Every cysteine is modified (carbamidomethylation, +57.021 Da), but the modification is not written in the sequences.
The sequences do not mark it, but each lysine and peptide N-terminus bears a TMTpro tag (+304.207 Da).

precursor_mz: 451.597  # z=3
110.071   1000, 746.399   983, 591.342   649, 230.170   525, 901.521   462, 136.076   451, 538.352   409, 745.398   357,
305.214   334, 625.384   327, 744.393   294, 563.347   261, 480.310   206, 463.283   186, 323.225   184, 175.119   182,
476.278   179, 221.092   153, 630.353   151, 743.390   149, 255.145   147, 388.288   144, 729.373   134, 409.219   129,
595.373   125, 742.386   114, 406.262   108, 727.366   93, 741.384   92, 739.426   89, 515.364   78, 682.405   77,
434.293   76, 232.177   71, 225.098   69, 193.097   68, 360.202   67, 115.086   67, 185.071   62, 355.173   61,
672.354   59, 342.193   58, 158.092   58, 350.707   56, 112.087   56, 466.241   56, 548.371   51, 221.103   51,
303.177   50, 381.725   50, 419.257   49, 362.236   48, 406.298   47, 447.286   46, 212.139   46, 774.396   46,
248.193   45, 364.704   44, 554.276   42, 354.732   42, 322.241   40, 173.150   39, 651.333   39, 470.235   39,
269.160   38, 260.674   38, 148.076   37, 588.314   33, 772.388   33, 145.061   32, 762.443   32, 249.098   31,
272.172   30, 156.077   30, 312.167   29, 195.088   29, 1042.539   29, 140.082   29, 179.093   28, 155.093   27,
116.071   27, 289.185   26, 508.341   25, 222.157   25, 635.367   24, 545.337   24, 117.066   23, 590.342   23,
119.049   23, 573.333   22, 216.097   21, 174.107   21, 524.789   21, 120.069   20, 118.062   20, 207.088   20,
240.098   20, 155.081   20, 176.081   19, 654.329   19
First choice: TGQHSSK - high
Calculated monoisotopic mass: 1351.7705 Da; Matched intensity: 31%; Bonds covered: 5 of 6; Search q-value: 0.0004; Protein: ATPase family AAA domain-containing protein 3A (Atad3a, Q925I1); Protein positions: 439-445; Protein's organism: Mus musculus; Precursor neutral mass: 1351.769 Da; Stretches of unproven order: S6-K7
Assignments: immonium H (110.071), y2-H2O++ (260.674), tag ion (305.214), b4++ (364.704), y4++ (381.725), b1 (406.262), y1-NH3 (434.293), b2 (463.283), y2 (538.352), a3 (563.347), b3-H2O (573.333), b3 (591.342), y3 (625.384), y4 (762.443)

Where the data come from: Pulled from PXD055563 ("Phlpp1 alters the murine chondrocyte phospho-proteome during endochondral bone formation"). The biological material was derived from Mus musculus. The proteins were cleaved with trypsin. Instrument of acquisition: Orbitrap Fusion Lumos.